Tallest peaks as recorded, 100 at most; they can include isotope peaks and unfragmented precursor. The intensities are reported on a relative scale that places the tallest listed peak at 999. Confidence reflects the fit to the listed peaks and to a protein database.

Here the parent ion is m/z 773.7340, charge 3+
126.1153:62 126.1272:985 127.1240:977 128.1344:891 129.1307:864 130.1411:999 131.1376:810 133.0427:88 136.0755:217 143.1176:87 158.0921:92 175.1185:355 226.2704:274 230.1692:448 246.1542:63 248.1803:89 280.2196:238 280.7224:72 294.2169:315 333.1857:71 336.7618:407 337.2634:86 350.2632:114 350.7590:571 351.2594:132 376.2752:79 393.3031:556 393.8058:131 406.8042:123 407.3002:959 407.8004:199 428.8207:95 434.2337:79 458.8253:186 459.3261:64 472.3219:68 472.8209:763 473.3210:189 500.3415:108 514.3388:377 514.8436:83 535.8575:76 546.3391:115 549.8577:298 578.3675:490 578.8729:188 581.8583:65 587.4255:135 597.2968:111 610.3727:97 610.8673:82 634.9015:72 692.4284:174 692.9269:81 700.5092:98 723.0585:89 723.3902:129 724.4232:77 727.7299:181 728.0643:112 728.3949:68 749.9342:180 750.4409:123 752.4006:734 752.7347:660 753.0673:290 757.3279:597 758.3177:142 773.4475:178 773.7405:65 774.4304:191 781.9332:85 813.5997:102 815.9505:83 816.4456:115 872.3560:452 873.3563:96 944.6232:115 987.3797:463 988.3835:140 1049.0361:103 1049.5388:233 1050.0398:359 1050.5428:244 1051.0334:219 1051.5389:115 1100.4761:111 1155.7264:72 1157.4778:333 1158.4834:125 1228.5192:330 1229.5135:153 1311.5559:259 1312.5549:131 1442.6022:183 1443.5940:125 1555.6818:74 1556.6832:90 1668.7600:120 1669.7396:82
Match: (+229.16)-K(+229.16)LLMM(+15.99)AGIDDC(+57.02)YTSAR (prob. 99%)
Modified residues: a TMT 6/10/11-plex tag on the N-terminus, a TMT 6/10/11-plex tag on K1, oxidation on M5 and carbamidomethylation on C11
Chemical formula: C93[13C]8H169N23[15N]2O30S3
Error: -1.6 ppm
Bond coverage: 15 of 15
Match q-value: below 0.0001
Source protein: Small ribosomal subunit protein uS5 (RPS2, P15880)
Order taken from the database: none
Peak labels: 126.1153 (reporter ion), 126.1272 (reporter ion), 127.1240 (reporter ion), 128.1344 (reporter ion), 129.1307 (reporter ion), 130.1411 (reporter ion), 131.1376 (reporter ion), 133.0427 (imm(C(cam))), 136.0755 (imm(Y)), 158.0921 (y1-NH3), 175.1185 (y1), 230.1692 (tag ion), 246.1542 (y2), 294.2169 (b1(2+)), 333.1857 (y3), 350.7590 (b2(2+)), 351.2594 (b2(2+) isotope), 407.3002 (b3(2+)), 407.8004 (b3(2+) isotope), 434.2337 (y4), 472.8209 (b4(2+)), 473.3210 (b4(2+) isotope), 546.3391 (b5(2+)), 581.8583 (b6(2+)), 587.4255 (b1), 597.2968 (y5), 610.3727 (b7(2+)), 700.5092 (b2), 724.4232 (b9(2+)), 752.4006 (prec-CH4SO(3+)), 752.7347 (prec-CH4SO(3+) isotope), 753.0673 (prec-CH4SO(3+) 2nd isotope), 757.3279 (y6), 781.9332 (b10(2+)), 813.5997 (b3), 872.3560 (y7), 873.3563 (y7 isotope), 944.6232 (b4), 987.3797 (y8), 988.3835 (y8 isotope), 1100.4761 (y9), 1155.7264 (b7-CH4SO), 1157.4778 (y10), 1158.4834 (y10 isotope), 1228.5192 (y11), 1229.5135 (y11 isotope), 1311.5559 (y12-CH4SO), 1312.5549 (y12-CH4SO isotope), 1442.6022 (y13-CH4SO), 1443.5940 (y13-CH4SO isotope), 1555.6818 (y14-CH4SO), 1556.6832 (y14-CH4SO isotope), 1668.7600 (y15-CH4SO)

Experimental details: Sample origin: Homo sapiens. Recorded for this sample: strain: SaOS-2; material: osteosarcoma cells; tmt mix: MST4 overexpression and empty vector control, three replicates each. Digest: trypsin. Instrument: Orbitrap Fusion, HCD.